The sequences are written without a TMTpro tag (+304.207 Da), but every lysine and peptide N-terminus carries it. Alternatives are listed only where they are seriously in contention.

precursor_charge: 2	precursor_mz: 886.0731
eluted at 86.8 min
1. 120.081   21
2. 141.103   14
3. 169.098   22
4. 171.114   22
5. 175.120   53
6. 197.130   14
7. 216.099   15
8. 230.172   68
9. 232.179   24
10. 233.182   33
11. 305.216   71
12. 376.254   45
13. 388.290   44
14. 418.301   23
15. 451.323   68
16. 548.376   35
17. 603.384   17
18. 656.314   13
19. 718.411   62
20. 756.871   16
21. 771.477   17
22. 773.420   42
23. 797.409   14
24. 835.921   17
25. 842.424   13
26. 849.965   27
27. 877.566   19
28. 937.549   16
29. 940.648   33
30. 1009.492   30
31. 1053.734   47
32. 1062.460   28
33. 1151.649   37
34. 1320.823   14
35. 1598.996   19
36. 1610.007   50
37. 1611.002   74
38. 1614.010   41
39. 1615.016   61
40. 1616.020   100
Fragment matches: 305.216 (cleaved tag), 376.254 (b1), 451.323 (y1), 603.384 (b3), 718.411 (b4), 877.566 (prec-NH3 2+), 940.648 (y3), 1053.734 (y4), 1320.823 (b7)
Best hit: ALNDLGKK
Probability: 99%
Elemental formula: C61[13C]21H142N14[15N]6O21
Mass error: +7.4 ppm
Backbone bonds with an ion: 5 of 7
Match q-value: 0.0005
Observed mass: 1770.132 Da
Stretches of unproven order: L2-N3, G6-K7

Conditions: Sample source (organism): Mus musculus. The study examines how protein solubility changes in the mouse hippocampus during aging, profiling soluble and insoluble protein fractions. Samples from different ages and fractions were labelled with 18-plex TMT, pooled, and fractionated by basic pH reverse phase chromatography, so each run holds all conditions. Proteins were proteolysed with trypsin. Measured on Orbitrap Exploris 480 (HCD).